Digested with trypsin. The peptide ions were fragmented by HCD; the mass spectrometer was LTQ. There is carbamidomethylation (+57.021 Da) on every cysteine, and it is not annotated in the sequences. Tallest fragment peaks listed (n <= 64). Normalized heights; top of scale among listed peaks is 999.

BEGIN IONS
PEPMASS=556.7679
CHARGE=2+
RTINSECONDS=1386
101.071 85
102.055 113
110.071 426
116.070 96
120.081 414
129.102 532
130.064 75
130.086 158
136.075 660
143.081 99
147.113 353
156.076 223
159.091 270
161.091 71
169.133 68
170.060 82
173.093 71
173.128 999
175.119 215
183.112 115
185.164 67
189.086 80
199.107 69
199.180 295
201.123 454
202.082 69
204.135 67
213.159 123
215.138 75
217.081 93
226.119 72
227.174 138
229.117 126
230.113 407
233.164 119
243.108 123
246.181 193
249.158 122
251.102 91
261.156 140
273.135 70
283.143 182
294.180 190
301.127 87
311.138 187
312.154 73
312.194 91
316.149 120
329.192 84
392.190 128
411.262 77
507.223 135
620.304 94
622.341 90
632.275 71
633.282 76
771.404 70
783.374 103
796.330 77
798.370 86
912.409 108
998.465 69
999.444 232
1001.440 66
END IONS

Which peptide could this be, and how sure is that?
1. ISEYLDMNK, 0.99

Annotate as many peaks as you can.
a2+ (173.128), immonium Y (136.075), y1-H2O+ (129.102), b2+ (201.123), y1+ (147.113), y8+ (999.444), y1-NH3+ (130.086), y2+ (261.156), y4+ (507.223), y3+ (392.190), b2-H2O+ (183.112), immonium E (102.055), y7+ (912.409), y6+ (783.374), y5+ (620.304), b3-H2O+ (312.154)

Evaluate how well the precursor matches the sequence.
Compared with the calculated m/z (556.7683), the error amounts to -0.6 ppm.

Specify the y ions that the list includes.
y1, y2, y3, y4, y5, y6, y7 and y8.

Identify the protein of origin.
Protein VACUOLELESS1 (VCL1, Q93VQ0), residues 483 to 491; the same sequence is also encoded elsewhere (other genes: 2).

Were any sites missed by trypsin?
None were missed.